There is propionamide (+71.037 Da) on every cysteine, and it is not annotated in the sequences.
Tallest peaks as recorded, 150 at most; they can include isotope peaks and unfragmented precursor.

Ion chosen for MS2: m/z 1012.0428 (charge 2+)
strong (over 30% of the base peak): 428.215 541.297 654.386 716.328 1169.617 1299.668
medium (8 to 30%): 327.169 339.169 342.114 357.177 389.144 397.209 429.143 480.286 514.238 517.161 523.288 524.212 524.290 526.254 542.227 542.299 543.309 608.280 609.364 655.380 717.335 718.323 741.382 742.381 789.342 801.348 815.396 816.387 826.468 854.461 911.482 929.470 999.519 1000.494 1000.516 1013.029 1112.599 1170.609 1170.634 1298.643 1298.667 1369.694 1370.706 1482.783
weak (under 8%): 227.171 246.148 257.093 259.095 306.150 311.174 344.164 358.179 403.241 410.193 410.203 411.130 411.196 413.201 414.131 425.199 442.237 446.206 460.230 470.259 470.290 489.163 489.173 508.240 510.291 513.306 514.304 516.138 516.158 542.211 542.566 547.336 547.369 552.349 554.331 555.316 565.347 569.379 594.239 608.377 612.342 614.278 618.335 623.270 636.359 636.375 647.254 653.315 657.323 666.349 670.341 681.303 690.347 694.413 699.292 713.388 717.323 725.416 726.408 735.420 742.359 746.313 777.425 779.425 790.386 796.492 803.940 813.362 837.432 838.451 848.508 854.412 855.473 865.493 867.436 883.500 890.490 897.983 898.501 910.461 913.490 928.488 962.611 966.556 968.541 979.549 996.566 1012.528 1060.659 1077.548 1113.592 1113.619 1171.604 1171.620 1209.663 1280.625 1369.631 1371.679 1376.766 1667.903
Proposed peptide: EVQALIAEGIALVW(kyn)ESYK (confidence 0.90)
Calculated mass: 2022.0674 Da; Cleavages seen: 14 of 17; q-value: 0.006; Precursor neutral mass: 2022.071 Da; Order taken from the database: E1-V2, S16-K18
Fragment ions:
339.17,b3-H2O
357.18,b3
358.18,b3 iso1
397.21,y3
410.20,b4-H2O
428.22,b4
508.24,y4-H2O
513.31,a5
523.29,b5-H2O
524.29,b5-H2O iso1
526.25,y4
541.30,b5
542.30,b5 iso1
636.38,b6-H2O
654.39,b6
699.29,y5-NH3
716.33,y5
717.34,y5 iso1
725.42,b7
815.40,y6
826.47,a8
837.43,b8-NH3
854.46,b8
897.98,y16^2+
910.46,y7-H2O
911.48,b9
928.49,y7
999.52,y8
1000.52,y8 iso1
1112.60,y9
1113.59,y9 iso1
1169.62,y10
1298.67,y11
1369.69,y12
1370.71,y12 iso1
1482.78,y13

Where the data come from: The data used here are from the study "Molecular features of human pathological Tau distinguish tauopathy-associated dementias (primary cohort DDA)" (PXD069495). The sample comes from Homo sapiens. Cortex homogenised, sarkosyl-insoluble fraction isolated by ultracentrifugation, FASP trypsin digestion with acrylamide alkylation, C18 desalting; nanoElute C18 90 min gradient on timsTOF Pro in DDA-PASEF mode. Conditions of this sample: material: cerebral cortex; clinical group: chronic traumatic encephalopathy; extract: sarkosyl-insoluble fraction. The peptides come from proteins digested with trypsin. Instrument: timsTOF Pro.